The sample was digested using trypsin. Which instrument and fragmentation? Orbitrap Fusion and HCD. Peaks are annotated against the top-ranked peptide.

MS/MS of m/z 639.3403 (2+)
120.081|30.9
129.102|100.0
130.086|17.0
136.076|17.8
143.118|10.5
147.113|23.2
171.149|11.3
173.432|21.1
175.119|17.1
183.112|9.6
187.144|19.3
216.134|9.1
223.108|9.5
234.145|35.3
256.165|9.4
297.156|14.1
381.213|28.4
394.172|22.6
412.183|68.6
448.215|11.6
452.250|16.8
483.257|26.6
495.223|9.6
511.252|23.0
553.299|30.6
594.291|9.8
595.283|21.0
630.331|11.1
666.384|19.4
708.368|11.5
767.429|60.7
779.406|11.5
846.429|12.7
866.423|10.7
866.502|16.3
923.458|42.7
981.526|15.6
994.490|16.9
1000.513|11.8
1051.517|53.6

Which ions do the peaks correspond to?
120.081 [Imm-F], 129.102 [y1-H2O], 130.086 [y1-NH3], 147.113 [y1], 216.134 [y2-H2O], 234.145 [y2], 297.156 [b3], 381.213 [y3], 394.172 [b4-H2O], 412.183 [b4], 452.250 [y4], 483.257 [a5], 511.252 [b5], 553.299 [y5], 594.291 [b6-H2O], 630.331 [p-H2O++], 666.384 [y6], 767.429 [y7], 866.502 [y8], 981.526 [y9]

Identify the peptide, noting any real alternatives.
- [Gln->pyro-Glu]-QGKDVTITAFSK | very strong

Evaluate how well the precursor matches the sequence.
Theoretical m/z 639.3404; mass error -0.2 ppm.

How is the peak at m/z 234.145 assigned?
m/z 234.145 is identified as y2, representing the last 2 residues (SK), charge 1+.

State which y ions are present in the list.
y1, y2, y3, y4, y5, y6, y7, y8 and y9.